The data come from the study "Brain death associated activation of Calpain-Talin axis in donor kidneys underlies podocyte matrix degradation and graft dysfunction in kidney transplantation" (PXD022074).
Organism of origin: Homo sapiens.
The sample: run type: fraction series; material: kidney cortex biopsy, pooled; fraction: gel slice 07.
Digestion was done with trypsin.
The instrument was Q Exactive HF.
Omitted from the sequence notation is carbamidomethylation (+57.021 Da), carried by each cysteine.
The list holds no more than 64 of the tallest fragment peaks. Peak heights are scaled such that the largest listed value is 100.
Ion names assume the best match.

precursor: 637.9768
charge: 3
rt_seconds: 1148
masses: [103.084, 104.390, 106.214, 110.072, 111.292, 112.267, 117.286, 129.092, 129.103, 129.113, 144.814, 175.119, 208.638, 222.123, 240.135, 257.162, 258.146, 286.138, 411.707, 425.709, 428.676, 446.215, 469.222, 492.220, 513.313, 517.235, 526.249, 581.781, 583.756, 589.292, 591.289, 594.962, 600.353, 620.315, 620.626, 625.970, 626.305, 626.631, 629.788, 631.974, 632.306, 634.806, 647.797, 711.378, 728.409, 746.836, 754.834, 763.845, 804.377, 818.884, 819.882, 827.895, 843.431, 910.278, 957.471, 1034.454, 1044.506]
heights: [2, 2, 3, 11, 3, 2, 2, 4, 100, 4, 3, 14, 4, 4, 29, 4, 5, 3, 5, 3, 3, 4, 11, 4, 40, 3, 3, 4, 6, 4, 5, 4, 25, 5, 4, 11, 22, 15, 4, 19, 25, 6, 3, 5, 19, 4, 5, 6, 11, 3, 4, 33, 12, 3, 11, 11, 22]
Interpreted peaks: 110.072 = immonium H, 129.113 = immonium R, 175.119 = y1, 208.638 = y3 2+, 240.135 = b2-H2O, 257.162 = y4 2+, 258.146 = b2, 425.709 = b7-H2O 2+, 469.222 = b8-H2O 2+, 513.313 = y4, 526.249 = b9-H2O 2+, 583.756 = b10-H2O 2+, 591.289 = y10 2+, 594.962 = y15 3+, 600.353 = y5, 626.305 = b5-H2O, 631.974 = p-H2O 3+, 632.306 = p-NH3 3+, 634.806 = y11 2+, 647.797 = b11-H2O 2+, 711.378 = y6-NH3, 728.409 = y6, 754.834 = y13-H2O 2+, 763.845 = y13 2+, 818.884 = y14-H2O 2+, 827.895 = y14 2+, 843.431 = y7, 957.471 = y8, 1044.506 = y9
Proposed peptide: EKKEESHSNDQSPQIR [99%]
Chemical formula: C77H126N26O31; Backbone bonds with an ion: 13 of 15; Source protein: Echinoderm microtubule-associated protein-like 4 (EML4, Q9HC35); Protein positions: 127-142; Observed mass: 1910.909 Da